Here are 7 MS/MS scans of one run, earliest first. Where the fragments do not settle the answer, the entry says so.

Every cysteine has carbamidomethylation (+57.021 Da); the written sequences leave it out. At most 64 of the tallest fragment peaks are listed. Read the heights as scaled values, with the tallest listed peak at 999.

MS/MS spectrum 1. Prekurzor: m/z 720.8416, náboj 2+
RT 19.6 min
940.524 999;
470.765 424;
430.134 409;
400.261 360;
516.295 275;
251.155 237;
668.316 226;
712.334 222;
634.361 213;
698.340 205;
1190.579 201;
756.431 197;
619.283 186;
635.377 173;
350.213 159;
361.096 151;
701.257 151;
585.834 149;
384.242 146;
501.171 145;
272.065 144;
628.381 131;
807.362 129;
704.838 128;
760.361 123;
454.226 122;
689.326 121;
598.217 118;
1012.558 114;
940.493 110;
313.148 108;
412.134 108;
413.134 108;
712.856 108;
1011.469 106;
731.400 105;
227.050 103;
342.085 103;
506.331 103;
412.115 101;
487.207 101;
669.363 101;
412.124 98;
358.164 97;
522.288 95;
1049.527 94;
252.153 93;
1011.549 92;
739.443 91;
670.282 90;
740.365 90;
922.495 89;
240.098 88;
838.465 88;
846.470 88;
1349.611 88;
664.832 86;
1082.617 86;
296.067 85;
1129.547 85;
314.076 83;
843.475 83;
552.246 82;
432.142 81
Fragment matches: {"400.261": "y3", "628.381": "y5", "756.431": "y6", "843.475": "y7", "940.524": "y8", "470.765": "y8++", "1011.549": "y9", "1082.617": "y10", "272.065": "b2", "430.134": "b4", "501.171": "b5", "598.217": "b6", "922.495": "y8-H2O", "412.124": "b4-H2O", "712.334": "precursor-NH3++", "313.148": "internal-PSQ", "1012.558": "y9 isotope"}
Shortlist:
1) CQ[-17.0265]SAAPSQLDKPR (confidence 75%)

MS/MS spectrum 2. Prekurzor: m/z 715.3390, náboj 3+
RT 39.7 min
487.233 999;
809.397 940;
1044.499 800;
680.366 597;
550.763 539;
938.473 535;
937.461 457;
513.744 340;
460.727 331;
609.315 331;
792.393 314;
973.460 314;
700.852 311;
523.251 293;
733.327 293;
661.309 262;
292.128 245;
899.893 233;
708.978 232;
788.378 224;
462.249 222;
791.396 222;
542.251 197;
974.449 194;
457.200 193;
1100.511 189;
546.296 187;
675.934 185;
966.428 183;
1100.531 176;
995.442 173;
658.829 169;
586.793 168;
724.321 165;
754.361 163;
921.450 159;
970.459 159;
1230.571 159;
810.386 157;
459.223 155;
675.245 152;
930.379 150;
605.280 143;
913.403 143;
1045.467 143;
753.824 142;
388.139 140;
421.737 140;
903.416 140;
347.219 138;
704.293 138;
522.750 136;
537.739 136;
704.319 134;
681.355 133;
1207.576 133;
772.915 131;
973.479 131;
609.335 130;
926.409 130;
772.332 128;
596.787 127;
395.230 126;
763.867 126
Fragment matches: {"462.249": "y4", "609.315": "y5", "680.366": "y6", "809.397": "y7", "937.461": "y8", "1100.531": "y9", "550.763": "y9++", "788.378": "b7", "973.460": "b9", "487.233": "b9++", "1044.499": "b10", "522.750": "b10++", "1207.576": "b11", "791.396": "y7-H2O", "792.393": "y7-NH3", "460.727": "y8-NH3++", "542.251": "y9-NH3++", "513.744": "b10-H2O++", "724.321": "b13-NH3++", "292.128": "internal-YQ"}
Shortlist:
1) KQTIDN[+0.9840]SQGAYQEAFDISK (confidence 65%)
2) KQ[+0.9840]TIDNSQGAYQEAFDISK (confidence 20%)
The peaks do not settle the modification site.

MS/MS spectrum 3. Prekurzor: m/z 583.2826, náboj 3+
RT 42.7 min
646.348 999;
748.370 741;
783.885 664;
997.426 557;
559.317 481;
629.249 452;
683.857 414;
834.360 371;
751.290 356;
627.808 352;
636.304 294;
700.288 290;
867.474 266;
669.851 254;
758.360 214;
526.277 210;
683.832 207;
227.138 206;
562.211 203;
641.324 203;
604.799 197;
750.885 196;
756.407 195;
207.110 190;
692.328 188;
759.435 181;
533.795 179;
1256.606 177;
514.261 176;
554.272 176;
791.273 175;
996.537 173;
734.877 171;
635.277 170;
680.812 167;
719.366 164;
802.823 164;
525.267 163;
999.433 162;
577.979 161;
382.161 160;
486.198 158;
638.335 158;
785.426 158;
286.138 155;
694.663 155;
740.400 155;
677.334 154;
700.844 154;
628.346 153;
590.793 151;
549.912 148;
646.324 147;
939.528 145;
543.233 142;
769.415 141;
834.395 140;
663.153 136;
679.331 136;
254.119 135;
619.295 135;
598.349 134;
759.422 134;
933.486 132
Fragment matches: {"382.161": "y3", "526.277": "b4", "867.474": "b7", "683.857": "b11++", "748.370": "b12++", "783.885": "b13++"}
Shortlist:
1) LQFHNVKPECLEAY (confidence 50%)

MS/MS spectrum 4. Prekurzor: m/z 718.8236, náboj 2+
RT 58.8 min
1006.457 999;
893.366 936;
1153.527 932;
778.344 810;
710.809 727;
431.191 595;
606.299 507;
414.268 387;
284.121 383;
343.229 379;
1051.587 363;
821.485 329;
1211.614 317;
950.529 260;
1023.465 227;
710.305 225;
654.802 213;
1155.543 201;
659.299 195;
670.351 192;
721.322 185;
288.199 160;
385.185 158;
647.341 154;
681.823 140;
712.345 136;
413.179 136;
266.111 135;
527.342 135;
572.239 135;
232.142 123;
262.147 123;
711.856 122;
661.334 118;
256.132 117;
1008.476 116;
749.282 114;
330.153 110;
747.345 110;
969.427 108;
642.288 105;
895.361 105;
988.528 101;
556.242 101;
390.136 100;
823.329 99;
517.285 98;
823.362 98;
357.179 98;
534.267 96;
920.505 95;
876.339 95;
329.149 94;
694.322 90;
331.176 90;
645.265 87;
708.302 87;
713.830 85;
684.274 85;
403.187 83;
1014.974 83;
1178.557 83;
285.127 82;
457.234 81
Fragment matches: {"262.147": "y2", "606.299": "y5", "721.322": "y6", "778.344": "y7", "893.366": "y8", "1006.457": "y9", "1153.527": "y10", "284.121": "b2", "431.191": "b3", "659.299": "b5", "876.339": "y8-NH3", "266.111": "b2-H2O", "413.179": "b3-H2O", "642.288": "b5-NH3", "256.132": "a2", "710.305": "precursor-NH3++"}
Shortlist:
1) [+26.0157]-EQFLDGDGWTSR (confidence 85%)

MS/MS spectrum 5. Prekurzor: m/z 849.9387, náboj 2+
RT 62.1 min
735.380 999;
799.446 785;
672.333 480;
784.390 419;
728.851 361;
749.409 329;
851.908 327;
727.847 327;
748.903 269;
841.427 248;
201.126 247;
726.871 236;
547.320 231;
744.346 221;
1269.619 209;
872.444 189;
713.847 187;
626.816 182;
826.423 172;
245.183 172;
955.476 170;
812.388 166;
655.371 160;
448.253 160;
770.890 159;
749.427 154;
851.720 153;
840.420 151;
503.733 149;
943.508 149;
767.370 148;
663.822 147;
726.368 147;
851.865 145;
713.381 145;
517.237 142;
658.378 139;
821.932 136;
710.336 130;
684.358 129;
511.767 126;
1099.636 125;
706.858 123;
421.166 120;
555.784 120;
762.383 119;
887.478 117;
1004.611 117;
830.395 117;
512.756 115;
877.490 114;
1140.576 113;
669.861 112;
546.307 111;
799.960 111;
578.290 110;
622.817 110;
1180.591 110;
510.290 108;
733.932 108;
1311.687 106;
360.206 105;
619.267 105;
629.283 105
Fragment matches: {"245.183": "y2", "658.378": "y6", "887.478": "y8", "748.903": "y14++", "812.388": "b8", "1269.619": "b12", "663.822": "b13++", "727.847": "b14++", "784.390": "b15++", "841.427": "precursor-NH3++", "749.409": "y14++ isotope"}
Shortlist:
1) SDPKPGVMTQEVGQLL (confidence 65%)

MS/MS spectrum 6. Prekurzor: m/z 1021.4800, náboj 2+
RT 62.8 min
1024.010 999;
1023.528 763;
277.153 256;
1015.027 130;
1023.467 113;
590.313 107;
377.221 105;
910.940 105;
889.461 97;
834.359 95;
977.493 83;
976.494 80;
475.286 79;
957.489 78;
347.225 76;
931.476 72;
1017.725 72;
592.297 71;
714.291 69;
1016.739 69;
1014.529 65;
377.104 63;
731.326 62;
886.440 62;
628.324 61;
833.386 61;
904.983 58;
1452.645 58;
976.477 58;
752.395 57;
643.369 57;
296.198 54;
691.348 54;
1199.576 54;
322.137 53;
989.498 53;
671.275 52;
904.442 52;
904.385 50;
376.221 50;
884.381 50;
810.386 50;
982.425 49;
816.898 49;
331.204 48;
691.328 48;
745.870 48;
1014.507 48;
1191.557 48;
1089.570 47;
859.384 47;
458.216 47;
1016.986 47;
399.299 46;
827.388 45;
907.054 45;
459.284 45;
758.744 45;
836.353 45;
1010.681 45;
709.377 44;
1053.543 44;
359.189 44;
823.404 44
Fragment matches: {"459.284": "y4", "931.476": "y8", "1191.557": "y10", "1452.645": "y12", "277.153": "b2", "376.221": "b3", "475.286": "b4", "590.313": "b5", "691.348": "b6", "982.425": "b8", "833.386": "b7-H2O"}
Shortlist:
1) LYVVDTCMEDEDLQALK (confidence 85%)

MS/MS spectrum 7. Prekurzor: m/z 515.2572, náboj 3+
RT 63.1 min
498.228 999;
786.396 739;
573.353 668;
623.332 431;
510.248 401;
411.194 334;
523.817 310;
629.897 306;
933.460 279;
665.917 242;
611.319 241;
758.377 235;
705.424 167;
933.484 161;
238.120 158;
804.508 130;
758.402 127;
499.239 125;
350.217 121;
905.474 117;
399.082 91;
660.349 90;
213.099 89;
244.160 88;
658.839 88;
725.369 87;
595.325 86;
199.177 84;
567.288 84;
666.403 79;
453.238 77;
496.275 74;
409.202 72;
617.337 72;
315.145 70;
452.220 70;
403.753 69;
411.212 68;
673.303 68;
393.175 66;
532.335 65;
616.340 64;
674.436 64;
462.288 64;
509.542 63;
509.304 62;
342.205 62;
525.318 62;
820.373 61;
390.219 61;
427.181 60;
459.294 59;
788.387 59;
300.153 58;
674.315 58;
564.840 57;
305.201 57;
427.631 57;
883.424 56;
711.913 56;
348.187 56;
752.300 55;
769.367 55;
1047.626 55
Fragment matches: {"213.099": "y2", "411.194": "y4", "498.228": "y5", "611.319": "y6", "758.377": "y7", "350.217": "b3", "510.248": "b4", "623.332": "b5", "786.396": "b6", "933.460": "b7", "567.288": "b9++", "452.220": "y8-H2O++", "758.402": "a6", "348.187": "internal-FIS"}
Shortlist:
1) IHVCLYFISPTGH (confidence 99%)

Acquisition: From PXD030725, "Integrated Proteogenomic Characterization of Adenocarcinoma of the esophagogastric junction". The sample under study is from Homo sapiens. Recorded for this sample: material: esophagogastric junction tissue. The peptides result from digestion with trypsin. For these measurements the instrument was autoflex.